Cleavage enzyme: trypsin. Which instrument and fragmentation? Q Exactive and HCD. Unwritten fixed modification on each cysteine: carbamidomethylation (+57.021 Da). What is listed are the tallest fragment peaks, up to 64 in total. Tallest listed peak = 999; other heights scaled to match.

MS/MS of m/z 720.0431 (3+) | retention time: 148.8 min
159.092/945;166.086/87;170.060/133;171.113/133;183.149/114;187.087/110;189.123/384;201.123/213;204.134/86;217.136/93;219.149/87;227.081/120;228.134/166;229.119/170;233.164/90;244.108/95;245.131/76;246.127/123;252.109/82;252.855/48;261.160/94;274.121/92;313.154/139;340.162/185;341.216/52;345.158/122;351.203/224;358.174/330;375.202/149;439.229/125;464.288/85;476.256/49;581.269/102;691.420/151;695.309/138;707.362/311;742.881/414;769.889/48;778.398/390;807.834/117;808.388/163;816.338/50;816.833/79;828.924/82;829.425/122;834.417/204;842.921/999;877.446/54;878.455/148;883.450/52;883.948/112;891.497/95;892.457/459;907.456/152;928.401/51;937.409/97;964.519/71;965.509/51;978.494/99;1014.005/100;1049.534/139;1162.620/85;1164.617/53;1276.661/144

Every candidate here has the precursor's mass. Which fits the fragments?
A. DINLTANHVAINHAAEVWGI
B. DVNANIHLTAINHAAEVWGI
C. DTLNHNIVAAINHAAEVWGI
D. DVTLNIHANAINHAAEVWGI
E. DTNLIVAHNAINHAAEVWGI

Choice C (DTLNHNIVAAINHAAEVWGI). The number of matched b and y ions is 14 for A, 14 for B, 16 for C, 12 for D and 12 for E.

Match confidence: 98%
Matched peaks:
159.092: imm(W)
171.113: y2-H2O
189.123: y2
201.123: internal EV-CO
228.134: internal LN
229.119: internal EV
244.108: internal WG
252.109: internal NH
375.202: y3
581.269: b5
695.309: b6
707.362: b13 2+
742.881: b14 2+
769.889: b15-NH3 2+
778.398: b15 2+
808.388: b7
834.417: b16-NH3 2+
842.921: b16 2+
883.450: b17-H2O 2+
883.948: b17-NH3 2+
892.457: b17 2+
907.456: b8
978.494: b9
1014.005: b19 2+
1049.534: b10
1162.620: b11
1276.661: b12